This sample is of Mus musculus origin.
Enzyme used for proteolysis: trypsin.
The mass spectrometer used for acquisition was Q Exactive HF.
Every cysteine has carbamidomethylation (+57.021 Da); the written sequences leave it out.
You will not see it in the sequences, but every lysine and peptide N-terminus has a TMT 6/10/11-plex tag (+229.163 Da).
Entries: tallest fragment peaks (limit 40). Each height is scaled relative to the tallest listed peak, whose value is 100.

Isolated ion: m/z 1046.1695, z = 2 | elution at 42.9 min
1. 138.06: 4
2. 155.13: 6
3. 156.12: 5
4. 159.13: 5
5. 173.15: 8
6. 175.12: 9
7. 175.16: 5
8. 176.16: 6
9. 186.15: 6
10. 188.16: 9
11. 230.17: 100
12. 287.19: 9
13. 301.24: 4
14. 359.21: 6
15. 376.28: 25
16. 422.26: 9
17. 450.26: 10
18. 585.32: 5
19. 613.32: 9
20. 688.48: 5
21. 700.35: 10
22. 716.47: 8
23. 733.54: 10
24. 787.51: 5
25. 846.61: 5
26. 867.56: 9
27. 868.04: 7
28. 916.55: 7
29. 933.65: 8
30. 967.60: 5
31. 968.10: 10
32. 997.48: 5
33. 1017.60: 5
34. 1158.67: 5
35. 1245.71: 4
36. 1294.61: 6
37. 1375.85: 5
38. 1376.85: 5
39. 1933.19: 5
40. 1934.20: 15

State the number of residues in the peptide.
Length: 10 residues.

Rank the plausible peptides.
#1 EKAEELSLKK - confident, 99%

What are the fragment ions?
230.17 is whole tag; 376.28 is y1; 733.54 is y2; 716.47 is b2; 933.65 is y4; 916.55 is b4; 359.21 is b1; 787.51 is b3; 1158.67 is b6; 846.61 is y3; 1376.85 is y8 M+1; 688.48 is a2; 1375.85 is y8; 1245.71 is b7

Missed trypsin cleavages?
The number of missed sites is 2: after K2 and K9.

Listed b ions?
b1, b2, b3, b4, b6 and b7.

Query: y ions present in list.
y1, y2, y3, y4 and y8.